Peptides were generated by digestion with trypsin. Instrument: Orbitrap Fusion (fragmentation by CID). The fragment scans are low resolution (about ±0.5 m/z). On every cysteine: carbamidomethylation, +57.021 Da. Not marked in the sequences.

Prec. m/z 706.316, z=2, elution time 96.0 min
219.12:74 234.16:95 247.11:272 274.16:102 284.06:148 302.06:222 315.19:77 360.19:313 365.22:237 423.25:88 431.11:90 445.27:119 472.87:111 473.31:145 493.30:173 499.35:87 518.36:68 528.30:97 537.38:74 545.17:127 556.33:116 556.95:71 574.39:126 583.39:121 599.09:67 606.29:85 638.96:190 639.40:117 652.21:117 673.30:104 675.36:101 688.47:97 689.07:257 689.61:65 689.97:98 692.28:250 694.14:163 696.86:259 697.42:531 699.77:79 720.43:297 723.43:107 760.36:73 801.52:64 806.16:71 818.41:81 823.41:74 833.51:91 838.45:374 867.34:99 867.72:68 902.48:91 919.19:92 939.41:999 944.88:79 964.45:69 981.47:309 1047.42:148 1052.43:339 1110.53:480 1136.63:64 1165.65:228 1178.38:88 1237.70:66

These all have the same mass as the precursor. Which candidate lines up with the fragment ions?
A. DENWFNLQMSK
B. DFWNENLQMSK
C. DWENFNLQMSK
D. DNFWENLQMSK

Option: C; peptide: DWENFNLQMSK. Counting the matched b and y ions gives 13 for A, 11 for B, 17 for C and 12 for D.

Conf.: 0.99
Annotation: [(234.16, "y2"), (274.16, "a2"), (284.06, "b2-H2O"), (302.06, "b2"), (365.22, "y3"), (431.11, "b3"), (493.30, "y4"), (528.30, "b4-NH3"), (545.17, "b4"), (606.29, "y5"), (692.28, "b5"), (697.42, "precursor-H2O 2+"), (720.43, "y6"), (867.34, "y7"), (964.45, "y8-NH3"), (981.47, "y8"), (1047.42, "b8"), (1110.53, "y9"), (1178.38, "b9")]